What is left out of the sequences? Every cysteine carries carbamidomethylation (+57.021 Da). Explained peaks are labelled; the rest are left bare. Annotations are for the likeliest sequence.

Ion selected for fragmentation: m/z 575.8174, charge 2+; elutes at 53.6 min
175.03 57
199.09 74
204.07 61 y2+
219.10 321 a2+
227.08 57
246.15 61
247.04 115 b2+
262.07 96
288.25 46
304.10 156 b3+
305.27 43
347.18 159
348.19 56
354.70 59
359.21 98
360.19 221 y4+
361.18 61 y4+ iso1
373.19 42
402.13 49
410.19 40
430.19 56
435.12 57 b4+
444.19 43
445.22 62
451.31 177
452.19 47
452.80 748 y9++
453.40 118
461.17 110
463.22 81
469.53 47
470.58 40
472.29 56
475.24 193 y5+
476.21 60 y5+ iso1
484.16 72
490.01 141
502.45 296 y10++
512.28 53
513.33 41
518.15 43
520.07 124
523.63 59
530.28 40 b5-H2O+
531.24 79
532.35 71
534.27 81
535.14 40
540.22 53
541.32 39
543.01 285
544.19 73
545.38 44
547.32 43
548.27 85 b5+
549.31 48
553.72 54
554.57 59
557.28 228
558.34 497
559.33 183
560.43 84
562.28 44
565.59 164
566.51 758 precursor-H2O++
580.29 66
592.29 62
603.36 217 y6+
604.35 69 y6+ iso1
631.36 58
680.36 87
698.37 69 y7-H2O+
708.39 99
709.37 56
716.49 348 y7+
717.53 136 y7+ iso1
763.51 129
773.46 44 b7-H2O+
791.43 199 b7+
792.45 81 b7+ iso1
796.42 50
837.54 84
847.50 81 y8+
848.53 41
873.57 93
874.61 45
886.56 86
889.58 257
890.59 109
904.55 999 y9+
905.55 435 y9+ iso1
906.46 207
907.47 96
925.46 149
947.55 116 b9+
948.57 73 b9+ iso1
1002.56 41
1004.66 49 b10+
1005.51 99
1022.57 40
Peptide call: FVGMLKDGVGK
Probability: 99%
Not ruled out: none close
Modified residues: none
Chemical formula: C52H87N13O14S
Error: -1.2 ppm
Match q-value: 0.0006
From protein: UPF0173 metal-dependent hydrolase HNR31_000553 (HNR31_000553, A0A7W0BWT1)
Taxon: Thermaerobacillus caldiproteolyticus
Measured neutral mass: 1149.620 Da
Order not shown by the fragments: G8-V9

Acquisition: Organism: Thermaerobacillus caldiproteolyticus. Culture supernatant after 12 h at 55°C in casein medium; proteins precipitated with TCA/acetone, denatured in guanidine-HCl, reduced, alkylated, trypsin digested, ZipTip C18 desalted; LC-MS/MS on LTQ Orbitrap Elite. Experimental condition: strain: 1A02591; material: culture supernatant (secretome); medium: casein medium (0.3% casein, 0.2% yeast extract, artificial seawater, pH 7.5); time: 12 h growth at 55°C; extract: TCA/acetone precipitated proteins, trypsin digest; genome: JAEILW000000000. The peptides come from proteins digested with trypsin. Fragmentation was carried out by CID, with LTQ Orbitrap Elite as the instrument. Low-resolution MS/MS; allow 0.5 m/z on fragment masses.